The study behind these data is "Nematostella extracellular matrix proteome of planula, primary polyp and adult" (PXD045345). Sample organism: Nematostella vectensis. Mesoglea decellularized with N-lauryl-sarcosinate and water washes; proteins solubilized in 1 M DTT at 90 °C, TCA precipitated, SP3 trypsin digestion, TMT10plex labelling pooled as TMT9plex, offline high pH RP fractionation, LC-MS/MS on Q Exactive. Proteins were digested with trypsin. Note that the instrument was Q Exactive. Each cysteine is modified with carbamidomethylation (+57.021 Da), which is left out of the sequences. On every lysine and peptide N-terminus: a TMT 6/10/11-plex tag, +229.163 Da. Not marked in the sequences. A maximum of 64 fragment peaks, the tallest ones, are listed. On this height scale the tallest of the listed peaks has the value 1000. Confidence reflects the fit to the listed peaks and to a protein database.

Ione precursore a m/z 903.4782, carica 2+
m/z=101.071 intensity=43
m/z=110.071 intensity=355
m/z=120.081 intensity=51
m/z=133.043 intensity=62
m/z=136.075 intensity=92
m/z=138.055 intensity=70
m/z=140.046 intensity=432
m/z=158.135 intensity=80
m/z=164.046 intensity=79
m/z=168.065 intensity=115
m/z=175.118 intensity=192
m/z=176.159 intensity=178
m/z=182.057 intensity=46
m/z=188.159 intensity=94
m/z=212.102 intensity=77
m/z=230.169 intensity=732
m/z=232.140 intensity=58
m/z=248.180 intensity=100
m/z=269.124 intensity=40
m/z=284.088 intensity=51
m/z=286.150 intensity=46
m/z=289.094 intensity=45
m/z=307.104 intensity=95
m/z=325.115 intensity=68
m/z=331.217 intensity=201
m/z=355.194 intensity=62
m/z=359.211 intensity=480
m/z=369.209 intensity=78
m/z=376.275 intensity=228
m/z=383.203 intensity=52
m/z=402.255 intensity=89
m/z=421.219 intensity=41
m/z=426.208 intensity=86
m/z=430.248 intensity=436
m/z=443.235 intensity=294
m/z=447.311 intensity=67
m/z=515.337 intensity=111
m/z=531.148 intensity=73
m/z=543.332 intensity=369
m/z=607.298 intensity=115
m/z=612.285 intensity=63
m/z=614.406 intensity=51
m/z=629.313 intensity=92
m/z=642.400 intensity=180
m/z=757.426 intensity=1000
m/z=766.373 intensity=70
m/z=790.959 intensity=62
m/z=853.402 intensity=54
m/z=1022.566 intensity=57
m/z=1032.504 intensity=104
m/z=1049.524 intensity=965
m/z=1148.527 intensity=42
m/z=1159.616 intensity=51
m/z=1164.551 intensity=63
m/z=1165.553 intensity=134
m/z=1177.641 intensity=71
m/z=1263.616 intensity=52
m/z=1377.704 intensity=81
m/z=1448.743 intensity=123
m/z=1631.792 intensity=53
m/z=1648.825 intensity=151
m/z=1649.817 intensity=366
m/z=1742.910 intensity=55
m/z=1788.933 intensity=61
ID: EALVDPVSHWPNGR (confidence 99%)
Mods: only the fixed ones; Elemental formula: C78[13C]4H125N22[15N]O23; Cleavages seen: 11 of 13; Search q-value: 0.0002; Protein match: Metalloendopeptidase (NEMVEDRAFT_v1g172519, A7SNJ4); Taxon: Nematostella vectensis
Peak assignments: [(110.07, "H immonium"), (175.12, "y1"), (212.10, "int(PN)"), (230.17, "whole tag"), (232.14, "y2"), (269.12, "int(PNG)"), (331.22, "a1"), (359.21, "b1"), (402.26, "a2"), (421.22, "int(PVSH)"), (426.21, "y4-NH3"), (430.25, "b2"), (443.24, "y4"), (515.34, "a3"), (543.33, "b3"), (607.30, "int(PVSHW)"), (612.29, "y5-NH3"), (614.41, "a4"), (629.31, "y5"), (642.40, "b4"), (757.43, "b5"), (766.37, "y6"), (853.40, "y7"), (1022.57, "b8-H2O"), (1032.50, "y9-NH3"), (1049.52, "y9"), (1159.62, "b9-H2O"), (1164.55, "y10"), (1177.64, "b9"), (1263.62, "y11")]